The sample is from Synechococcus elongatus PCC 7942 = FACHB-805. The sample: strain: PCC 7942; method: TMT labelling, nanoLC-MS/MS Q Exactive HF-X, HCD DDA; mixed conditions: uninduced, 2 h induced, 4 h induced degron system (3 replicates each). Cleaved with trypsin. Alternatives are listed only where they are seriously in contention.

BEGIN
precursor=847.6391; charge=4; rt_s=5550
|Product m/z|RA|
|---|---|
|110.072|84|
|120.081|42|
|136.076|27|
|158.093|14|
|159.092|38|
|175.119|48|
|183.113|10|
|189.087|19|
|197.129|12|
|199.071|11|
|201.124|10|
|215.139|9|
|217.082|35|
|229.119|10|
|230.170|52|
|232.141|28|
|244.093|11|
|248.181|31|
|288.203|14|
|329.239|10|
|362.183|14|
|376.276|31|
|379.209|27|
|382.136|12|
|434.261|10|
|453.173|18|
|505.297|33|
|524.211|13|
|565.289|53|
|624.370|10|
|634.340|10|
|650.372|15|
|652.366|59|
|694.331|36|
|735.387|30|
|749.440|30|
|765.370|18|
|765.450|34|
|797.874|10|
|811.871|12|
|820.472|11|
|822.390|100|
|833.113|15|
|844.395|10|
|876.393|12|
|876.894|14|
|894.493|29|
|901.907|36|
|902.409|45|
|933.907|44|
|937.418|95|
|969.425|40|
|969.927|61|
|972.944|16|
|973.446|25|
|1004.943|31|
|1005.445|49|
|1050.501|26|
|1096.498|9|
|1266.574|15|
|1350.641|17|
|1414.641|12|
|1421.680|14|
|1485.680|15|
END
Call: [+229.1629]-GFAFIEM[+15.9949]EEDAHEDAAISELDGAEWFGR (99%)
Matched intensity: 76% | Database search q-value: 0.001 | Neutral mass: 3386.527 Da
Marked peaks: 175.119 y1, 232.141 y2, 379.209 y3, 565.289 y4, 694.331 y5, 765.370 y6, 822.390 y7, 937.418 y8, 1050.501 y9, 1266.574 y11, 434.261 b2, 505.297 b3, 652.366 b4, 765.450 b5, 894.493 b6, 1414.641 b10, 1485.680 b11, 811.871 b12^2, 876.393 b13^2, 933.907 b14^2, 969.425 b15^2, 1004.943 b16^2, 158.093 y1-17, 362.183 y3-17, 1350.641 b10-64, 1421.680 b11-64, 624.370 a4, 183.113 int IS-18, 189.087 int SE-28, 199.071 int SE-18, 201.124 int IS, 217.082 int SE, 229.119 int LD, 244.093 int DGA, 382.136 int HED, 453.173 int EDAH, 110.072 immonium H, 120.081 immonium F, 159.092 immonium W, 230.170 tag ion, 876.894 b13^2 M+1, 969.927 b15^2 M+1, 1005.445 b16^2 M+1